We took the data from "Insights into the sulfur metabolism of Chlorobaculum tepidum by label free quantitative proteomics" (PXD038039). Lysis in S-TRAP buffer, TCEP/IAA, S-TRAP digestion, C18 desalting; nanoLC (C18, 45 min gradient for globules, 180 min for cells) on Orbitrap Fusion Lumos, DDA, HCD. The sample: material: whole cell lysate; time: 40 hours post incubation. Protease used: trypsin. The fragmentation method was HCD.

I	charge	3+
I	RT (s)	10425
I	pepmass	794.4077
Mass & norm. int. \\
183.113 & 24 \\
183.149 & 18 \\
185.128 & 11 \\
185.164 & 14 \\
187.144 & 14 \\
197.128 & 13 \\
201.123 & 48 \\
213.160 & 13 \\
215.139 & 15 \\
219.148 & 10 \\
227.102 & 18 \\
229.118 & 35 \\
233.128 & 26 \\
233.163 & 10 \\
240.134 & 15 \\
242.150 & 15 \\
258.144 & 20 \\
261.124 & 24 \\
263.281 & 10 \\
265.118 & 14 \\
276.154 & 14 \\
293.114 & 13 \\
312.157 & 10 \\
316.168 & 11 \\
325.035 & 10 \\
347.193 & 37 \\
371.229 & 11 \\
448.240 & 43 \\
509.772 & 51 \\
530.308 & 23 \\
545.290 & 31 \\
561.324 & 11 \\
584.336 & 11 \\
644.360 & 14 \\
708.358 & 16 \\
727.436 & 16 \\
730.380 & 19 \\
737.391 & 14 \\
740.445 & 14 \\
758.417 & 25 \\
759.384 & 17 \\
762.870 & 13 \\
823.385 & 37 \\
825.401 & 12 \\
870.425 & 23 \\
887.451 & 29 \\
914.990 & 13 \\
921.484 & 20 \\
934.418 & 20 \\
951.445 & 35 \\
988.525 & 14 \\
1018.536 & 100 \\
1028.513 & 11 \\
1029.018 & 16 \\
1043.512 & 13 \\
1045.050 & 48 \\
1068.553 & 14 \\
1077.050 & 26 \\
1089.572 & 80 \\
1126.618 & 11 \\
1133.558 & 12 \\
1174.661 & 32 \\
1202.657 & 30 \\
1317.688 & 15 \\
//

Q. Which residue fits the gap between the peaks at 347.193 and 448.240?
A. The gap comes to 101.047. The residue that fits is threonine (T), residue mass 101.048.

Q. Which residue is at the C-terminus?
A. Lysine, written K.

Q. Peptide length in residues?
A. Residue count: 20.

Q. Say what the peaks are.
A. y2 276.154; y3 347.193; y4 448.240; y5 561.324; y6 708.358; y7 823.385; y8 951.445; y18++ 1077.050; b2 229.118; b6 758.417; b11 1317.688; y2-H2O 258.144; y6-CH4SO 644.360; y7-CH4SO 759.384; y8-CH4SO 887.451; y8-NH3 934.418; y18-CH4SO++ 1045.050; a2 201.123; internal PYLR 530.308; internal PYLRPL 740.445

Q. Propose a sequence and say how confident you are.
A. IDPYLRPLYDALQDM(+15.99)LTAEK
Posterior probability: 85%
Lower-ranked matches: IDPYLRPYLDALQDM(+15.99)LTAEK - 10%

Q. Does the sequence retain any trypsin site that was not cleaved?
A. There are none.

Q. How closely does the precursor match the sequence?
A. m/z calculated: 794.4068. Resulting error: +1.2 ppm.

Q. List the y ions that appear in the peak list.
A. y2, y3, y4, y5, y6, y7, y8 and y18.